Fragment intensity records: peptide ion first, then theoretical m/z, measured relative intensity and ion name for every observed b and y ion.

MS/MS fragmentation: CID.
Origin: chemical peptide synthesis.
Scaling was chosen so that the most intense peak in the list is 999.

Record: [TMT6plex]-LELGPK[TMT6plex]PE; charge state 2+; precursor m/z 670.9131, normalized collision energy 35
(245.11,40) [y2];
(343.25,240) [b1];
(378.73,10) [y5++];
(472.30,629) [b2];
(499.79,60) [y7++];
(548.86,999) [b6++];
(585.38,410) [b3];
(597.39,90) [b7++];
(602.37,20) [y3];
(642.40,350) [b4];
(699.42,270) [y4];
(739.46,30) [b5];
(756.45,639) [y5];
(869.53,380) [y6];
(998.57,320) [y7];
(1096.71,50) [b6]

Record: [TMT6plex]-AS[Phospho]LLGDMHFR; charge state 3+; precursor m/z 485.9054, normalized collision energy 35
(175.12,80) [y1];
(230.13,290) [y3++];
(295.65,879) [y4++];
(301.21,90) [b1];
(322.19,410) [y2];
(353.16,200) [y5++];
(381.67,999) [y6++];
(438.21,240) [y7++];
(459.25,979) [y3];
(468.21,150) [b2];
(494.76,80) [y8++];
(567.76,110) [b8++];
(578.25,10) [y9++];
(581.29,350) [b3];
(590.29,290) [y4];
(641.30,80) [b9++];
(694.37,270) [b4];
(705.31,190) [y5];
(751.40,40) [b5];
(762.34,679) [y6];
(866.42,270) [b6];
(875.42,10) [y7];
(997.46,40) [b7]

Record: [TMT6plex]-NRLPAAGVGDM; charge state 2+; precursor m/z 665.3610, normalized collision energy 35
(344.21,20) [b1];
(391.25,20) [b5++];
(426.77,30) [b6++];
(455.28,70) [b7++];
(500.31,40) [b2];
(504.81,60) [b8++];
(533.32,70) [b9++];
(549.23,20) [y6];
(590.84,999) [b10++];
(613.40,30) [b3];
(620.27,180) [y7];
(717.32,40) [y8];
(781.49,20) [b5];
(830.41,20) [y9];
(852.53,30) [b6];
(909.55,30) [b7];
(986.51,10) [y10];
(1008.62,20) [b8]

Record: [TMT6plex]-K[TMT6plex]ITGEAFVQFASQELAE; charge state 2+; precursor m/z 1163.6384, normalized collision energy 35
(587.43,40) [b1];
(589.28,20) [y5];
(652.90,70) [b8++];
(676.31,20) [y6];
(700.51,30) [b2];
(716.93,200) [b9++];
(747.35,20) [y7];
(790.47,190) [b10++];
(801.56,30) [b3];
(825.98,300) [b11++];
(858.58,20) [b4];
(869.50,90) [b12++];
(894.42,10) [y8];
(933.53,120) [b13++];
(987.62,80) [b5];
(998.05,999) [b14++];
(1022.48,20) [y9];
(1054.59,719) [b15++];
(1058.66,80) [b6];
(1090.11,300) [b16++];
(1121.55,10) [y10];
(1205.73,120) [b7];
(1304.80,240) [b8];
(1432.86,160) [b9];
(1579.92,100) [b10];
(1650.96,100) [b11];
(1737.99,30) [b12];
(1866.05,10) [b13]

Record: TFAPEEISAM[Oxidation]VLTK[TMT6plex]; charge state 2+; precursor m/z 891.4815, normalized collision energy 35
(376.28,290) [y1];
(477.32,280) [y2];
(546.26,20) [b5];
(554.34,20) [y8++];
(590.41,260) [y3];
(618.86,20) [y9++];
(675.30,60) [b6];
(683.38,10) [y10++];
(689.48,180) [y4];
(731.90,999) [y11++];
(767.42,440) [y12++];
(788.38,180) [b7];
(836.51,210) [y5];
(840.96,80) [y13++];
(875.41,160) [b8];
(907.55,160) [y6];
(946.45,50) [b9];
(994.58,450) [y7];
(1093.49,130) [b10];
(1107.66,110) [y8];
(1192.56,150) [b11];
(1236.71,60) [y9];
(1305.64,130) [b12];
(1365.75,30) [y10];
(1406.69,140) [b13];
(1462.80,60) [y11];
(1533.84,20) [y12]